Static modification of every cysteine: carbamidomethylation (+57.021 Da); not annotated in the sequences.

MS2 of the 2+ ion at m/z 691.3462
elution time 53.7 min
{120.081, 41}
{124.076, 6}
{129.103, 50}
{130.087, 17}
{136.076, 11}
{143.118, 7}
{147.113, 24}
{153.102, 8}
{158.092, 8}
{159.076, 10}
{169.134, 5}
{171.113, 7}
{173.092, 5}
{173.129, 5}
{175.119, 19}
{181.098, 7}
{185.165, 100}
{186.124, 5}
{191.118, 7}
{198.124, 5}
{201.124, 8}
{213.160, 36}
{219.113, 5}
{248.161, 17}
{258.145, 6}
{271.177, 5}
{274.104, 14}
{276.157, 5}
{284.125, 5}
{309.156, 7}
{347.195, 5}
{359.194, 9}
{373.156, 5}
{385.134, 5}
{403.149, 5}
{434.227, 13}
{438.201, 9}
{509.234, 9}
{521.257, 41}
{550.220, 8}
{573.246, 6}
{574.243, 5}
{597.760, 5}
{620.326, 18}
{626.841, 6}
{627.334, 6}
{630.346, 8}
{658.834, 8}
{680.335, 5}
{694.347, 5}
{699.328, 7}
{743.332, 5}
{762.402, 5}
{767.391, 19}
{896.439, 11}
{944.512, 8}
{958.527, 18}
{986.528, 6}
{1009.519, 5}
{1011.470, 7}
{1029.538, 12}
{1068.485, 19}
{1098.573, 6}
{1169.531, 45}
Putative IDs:
1. IVTGDEFVSSAEK [99%]
PTMs: none; Molecular formula: C60H96N14O23; Error: +0.4 ppm; Matched intensity: 62%; Bond coverage: 11 of 12; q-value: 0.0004; Order not shown by the fragments: I1-V2
Ions assigned: 147.113 (y1); 276.157 (y2); 347.195 (y3); 434.227 (y4); 521.257 (y5); 620.326 (y6); 767.391 (y7); 896.439 (y8); 1011.470 (y9); 1068.485 (y10); 1169.531 (y11); 213.160 (b2); 129.103 (y1-H2O); 130.087 (y1-NH3); 258.145 (y2-H2O); 185.165 (a2); 159.076 (internal TG); 173.129 (internal VT-CO); 201.124 (internal VT); 274.104 (internal TGD); 403.149 (internal TGDE); 120.081 (imm F)

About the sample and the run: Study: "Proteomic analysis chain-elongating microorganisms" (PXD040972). Protease: trypsin. The spectra come from Q Exactive, and fragmentation was by HCD.